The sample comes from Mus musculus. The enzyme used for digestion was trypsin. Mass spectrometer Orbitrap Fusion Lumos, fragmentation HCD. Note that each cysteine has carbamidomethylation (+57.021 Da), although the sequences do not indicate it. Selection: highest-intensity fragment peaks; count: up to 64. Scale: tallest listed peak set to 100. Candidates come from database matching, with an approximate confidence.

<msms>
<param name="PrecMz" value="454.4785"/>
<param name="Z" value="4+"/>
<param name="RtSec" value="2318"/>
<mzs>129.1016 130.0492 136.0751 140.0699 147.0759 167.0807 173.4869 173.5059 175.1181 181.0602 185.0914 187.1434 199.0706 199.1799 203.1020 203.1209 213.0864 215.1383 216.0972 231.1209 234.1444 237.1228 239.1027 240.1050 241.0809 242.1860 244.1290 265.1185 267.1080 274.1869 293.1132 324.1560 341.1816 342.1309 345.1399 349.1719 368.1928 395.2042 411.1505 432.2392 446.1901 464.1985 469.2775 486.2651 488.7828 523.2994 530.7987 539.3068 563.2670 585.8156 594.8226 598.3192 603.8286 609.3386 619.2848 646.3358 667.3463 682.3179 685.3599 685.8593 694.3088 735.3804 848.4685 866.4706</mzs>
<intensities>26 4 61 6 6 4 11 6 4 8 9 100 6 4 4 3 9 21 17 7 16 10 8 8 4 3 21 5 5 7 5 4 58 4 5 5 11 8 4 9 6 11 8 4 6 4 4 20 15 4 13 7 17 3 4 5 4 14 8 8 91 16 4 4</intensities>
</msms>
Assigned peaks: 147.0759 y_1; 244.1290 y_2; 341.1816 y_3; 469.2775 y_4; 598.3192 y_5; 735.3804 y_6; 368.1928 y_6 2+; 432.2392 y_7 2+; 488.7828 y_8 2+; 539.3068 y_9 2+; 603.8286 y_10 2+; 685.3599 y_11 2+; 216.0972 b_2; 345.1399 b_3; 446.1901 b_4; 130.0492 y_1-NH3; 324.1560 y_3-NH3; 530.7987 y_9-NH3 2+; 594.8226 y_10-H2O 2+; 199.0706 b_2-NH3; 395.2042 int(KHE); 523.2994 int(KHEK); 136.0751 imm. Y; 685.8593 y_11 2+ iso1
Best match: SQETYETLKHEKPPQ, near certain
Matched intensity: 41% | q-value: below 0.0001 | Protein match: High affinity immunoglobulin epsilon receptor subunit gamma (Fcer1g, P20491) | Location: 72-86 | Organism: Mus musculus | Order not fixed by the main ion series: S1-Q2